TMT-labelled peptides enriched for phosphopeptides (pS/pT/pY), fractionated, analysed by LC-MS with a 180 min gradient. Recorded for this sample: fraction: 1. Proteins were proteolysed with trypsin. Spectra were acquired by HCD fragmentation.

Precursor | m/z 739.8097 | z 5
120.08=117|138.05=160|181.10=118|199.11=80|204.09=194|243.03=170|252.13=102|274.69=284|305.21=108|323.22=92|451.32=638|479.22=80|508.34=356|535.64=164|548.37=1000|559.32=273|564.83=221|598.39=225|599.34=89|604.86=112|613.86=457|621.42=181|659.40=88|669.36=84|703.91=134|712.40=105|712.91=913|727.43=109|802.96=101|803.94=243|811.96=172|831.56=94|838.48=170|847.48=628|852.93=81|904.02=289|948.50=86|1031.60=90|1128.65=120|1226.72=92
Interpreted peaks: y1 +K(tmtpro) 451.32; y2 +P 548.37; y2++ 274.69; y7 1031.60; y8 +P 1128.65; y8++ 564.83; y14++ 852.93; b6 1226.72; b6++ 613.86; b8++ +PT 712.91; b10++ +PT 811.96; b11++ +A 847.48; b12++ +I 904.02; y3-H2O 659.40; y9-H3PO4++ 599.34; y14-H3PO4++ 803.94; b6-H2O++ 604.86; b8-H2O++ 703.91; b10-H2O++ 802.96; b11-H2O++ 838.48; TP-H2O internal 181.10; TP internal 199.11; PPG internal 252.13; cleaved tag 305.21
Assignment: (tmtpro)-K(tmtpro)ADTTTPTPTAILAPGSPAS(ph)PPGSLEPK(tmtpro) (65%); alternatively (tmtpro)-K(tmtpro)ADTTTPTPTAILAPGS(ph)PASPPGSLEPK(tmtpro) (20%)
The site of the modification is ambiguous.
Observed mass: 3694.012 Da